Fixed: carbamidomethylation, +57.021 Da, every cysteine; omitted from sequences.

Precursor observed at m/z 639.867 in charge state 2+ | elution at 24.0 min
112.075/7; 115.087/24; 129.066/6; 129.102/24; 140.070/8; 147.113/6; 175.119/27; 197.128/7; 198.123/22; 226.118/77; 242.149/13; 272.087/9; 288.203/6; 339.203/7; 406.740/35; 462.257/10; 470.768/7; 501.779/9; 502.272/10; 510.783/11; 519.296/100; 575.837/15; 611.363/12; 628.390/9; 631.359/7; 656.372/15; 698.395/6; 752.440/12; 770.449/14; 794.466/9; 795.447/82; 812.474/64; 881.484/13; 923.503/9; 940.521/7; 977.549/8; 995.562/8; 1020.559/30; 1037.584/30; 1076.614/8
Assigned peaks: 175.119 [y1], 288.203 [y2], 628.390 [y5], 812.474 [y7], 406.740 [y7^2], 470.768 [y8^2], 1037.584 [y9], 519.296 [y9^2], 575.837 [y10^2], 611.363 [y11^2], 129.066 [b2], 242.149 [b3], 339.203 [b4], 698.395 [y6-NH3], 794.466 [y7-H2O], 795.447 [y7-NH3], 923.503 [y8-NH3], 462.257 [y8-NH3^2], 1020.559 [y9-NH3], 510.783 [y9-NH3^2], 631.359 [precursor-NH3^2], 198.123 [internal PQ-CO], 226.118 [internal PQ]
Matches:
#1 GALPQPSPSRLR, 99%
Mods: none | Molecular formula: C55H95N19O16 | Calculated monoisotopic mass: 1277.7204 Da | Order not shown by the fragments: P6-S7, P8-R10

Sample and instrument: Recorded for this sample: run type: standard. The experiment used HCD for fragmentation. No biological sample was used; the peptides were synthesised.